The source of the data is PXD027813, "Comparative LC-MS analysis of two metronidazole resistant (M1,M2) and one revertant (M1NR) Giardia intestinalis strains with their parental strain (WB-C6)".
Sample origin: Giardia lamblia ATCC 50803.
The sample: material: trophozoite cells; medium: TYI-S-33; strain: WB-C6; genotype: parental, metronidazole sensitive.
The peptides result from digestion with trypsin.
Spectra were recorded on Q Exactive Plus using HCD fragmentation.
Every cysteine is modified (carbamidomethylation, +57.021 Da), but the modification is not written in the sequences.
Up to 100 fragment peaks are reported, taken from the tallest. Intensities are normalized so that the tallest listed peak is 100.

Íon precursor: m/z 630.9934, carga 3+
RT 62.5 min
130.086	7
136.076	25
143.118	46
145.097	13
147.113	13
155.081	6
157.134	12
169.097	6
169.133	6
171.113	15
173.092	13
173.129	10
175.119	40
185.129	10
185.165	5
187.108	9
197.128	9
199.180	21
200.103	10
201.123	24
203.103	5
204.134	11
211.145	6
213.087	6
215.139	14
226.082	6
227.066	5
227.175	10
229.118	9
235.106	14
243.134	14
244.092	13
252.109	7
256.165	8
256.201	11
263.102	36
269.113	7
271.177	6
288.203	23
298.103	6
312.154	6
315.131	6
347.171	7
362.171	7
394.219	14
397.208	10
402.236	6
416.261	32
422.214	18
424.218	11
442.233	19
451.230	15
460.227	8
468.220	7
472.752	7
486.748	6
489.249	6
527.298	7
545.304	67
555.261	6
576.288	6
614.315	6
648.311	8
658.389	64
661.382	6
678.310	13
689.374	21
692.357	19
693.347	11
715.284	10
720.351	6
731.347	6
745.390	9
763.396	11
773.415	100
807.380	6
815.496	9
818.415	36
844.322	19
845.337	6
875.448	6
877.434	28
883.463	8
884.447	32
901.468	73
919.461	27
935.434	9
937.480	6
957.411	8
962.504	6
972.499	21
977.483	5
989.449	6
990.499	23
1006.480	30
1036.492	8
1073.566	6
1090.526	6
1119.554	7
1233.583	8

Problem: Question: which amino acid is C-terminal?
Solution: That is arginine (R).

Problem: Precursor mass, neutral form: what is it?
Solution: Using (m/z − 1.00728) × 3, the mass is 1889.958 Da.

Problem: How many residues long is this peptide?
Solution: 17 residues.

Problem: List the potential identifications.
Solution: GINHPGLETAQDLEQIR (99%)

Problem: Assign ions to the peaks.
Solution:
| m/z | ion |
|---|---|
| 143.12 | a2 |
| 145.10 | internal TA-CO |
| 155.08 | internal PG |
| 171.11 | b2 |
| 173.09 | internal TA |
| 175.12 | y1 |
| 200.10 | internal AQ |
| 201.12 | internal DL-CO |
| 215.14 | internal LE-CO |
| 229.12 | internal DL |
| 243.13 | internal LE |
| 244.09 | internal QD |
| 252.11 | internal NH |
| 271.18 | y2-NH3 |
| 288.20 | y2 |
| 315.13 | internal AQD |
| 394.22 | a4 |
| 397.21 | internal PGLE |
| 416.26 | y3 |
| 422.21 | b4 |
| 442.23 | y7-H2O^2+ |
| 451.23 | b9-H2O^2+ |
| 486.75 | b10-H2O^2+ |
| 527.30 | y4-H2O |
| 545.30 | y4 |
| 576.29 | b6 |
| 658.39 | y5 |
| 689.37 | b7 |
| 773.42 | y6 |
| 818.42 | b8 |
| 883.46 | y7-H2O |
| 884.45 | y7-NH3 |
| 901.47 | y7 |
| 919.46 | b9 |
| 962.50 | a10 |
| 990.50 | b10 |
| 1073.57 | y9 |
| 1233.58 | b12 |
Likely co-fragmented peptide: AAIENACMILR (2+, m/z 631.32): b3 256.17, y5 692.36, y6 763.40, y7 877.43, y8 1006.48